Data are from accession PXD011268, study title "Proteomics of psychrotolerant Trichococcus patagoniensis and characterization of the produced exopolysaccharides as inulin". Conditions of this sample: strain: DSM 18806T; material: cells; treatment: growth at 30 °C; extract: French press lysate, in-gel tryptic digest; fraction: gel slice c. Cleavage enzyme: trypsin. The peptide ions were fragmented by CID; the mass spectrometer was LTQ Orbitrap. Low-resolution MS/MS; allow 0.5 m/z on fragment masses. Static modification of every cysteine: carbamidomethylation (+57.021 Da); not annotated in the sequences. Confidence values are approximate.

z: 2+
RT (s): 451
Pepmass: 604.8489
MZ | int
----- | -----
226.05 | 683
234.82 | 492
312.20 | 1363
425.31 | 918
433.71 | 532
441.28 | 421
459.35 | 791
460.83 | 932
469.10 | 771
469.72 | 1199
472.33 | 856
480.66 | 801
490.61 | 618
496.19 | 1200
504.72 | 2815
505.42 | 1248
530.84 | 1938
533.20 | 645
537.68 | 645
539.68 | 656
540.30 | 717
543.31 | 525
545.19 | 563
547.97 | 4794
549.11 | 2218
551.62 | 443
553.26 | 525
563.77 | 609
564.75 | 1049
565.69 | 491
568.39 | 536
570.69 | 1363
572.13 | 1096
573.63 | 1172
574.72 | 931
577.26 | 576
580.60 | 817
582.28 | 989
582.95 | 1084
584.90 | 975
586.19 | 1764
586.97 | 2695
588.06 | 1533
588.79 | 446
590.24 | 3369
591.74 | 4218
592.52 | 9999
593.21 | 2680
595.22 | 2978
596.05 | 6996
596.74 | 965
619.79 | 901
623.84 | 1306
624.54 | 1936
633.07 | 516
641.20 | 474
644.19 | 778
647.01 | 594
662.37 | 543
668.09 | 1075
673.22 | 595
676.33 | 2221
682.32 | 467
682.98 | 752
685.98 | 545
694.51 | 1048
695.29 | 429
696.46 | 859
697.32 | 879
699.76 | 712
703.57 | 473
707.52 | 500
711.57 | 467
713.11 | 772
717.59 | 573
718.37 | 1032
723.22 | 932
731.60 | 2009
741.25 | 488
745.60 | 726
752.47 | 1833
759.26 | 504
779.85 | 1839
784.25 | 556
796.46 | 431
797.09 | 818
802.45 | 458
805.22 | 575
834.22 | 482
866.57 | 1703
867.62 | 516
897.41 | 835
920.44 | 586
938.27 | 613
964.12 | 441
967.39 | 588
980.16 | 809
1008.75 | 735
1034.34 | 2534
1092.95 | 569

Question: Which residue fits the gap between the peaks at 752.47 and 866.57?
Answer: The interval measures 114.10 and matches asparagine (N), residue mass 114.04.

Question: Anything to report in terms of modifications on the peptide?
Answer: No reportable modification.

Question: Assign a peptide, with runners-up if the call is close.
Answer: ISAANKQAIHR [99%]

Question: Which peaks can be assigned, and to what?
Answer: 312.20 (y2), 425.31 (y3), 496.19 (y4), 624.54 (y5), 752.47 (y6), 866.57 (y7), 897.41 (b9), 568.39 (b6-NH3), 696.46 (b7-NH3), 596.05 (p-H2O^2+), 867.62 (y7 iso1)

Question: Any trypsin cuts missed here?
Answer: 1 left uncut: after K6.

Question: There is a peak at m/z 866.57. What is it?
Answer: Identity of m/z 866.57: y7 - the last 7 residues (NKQAIHR), charge 1+.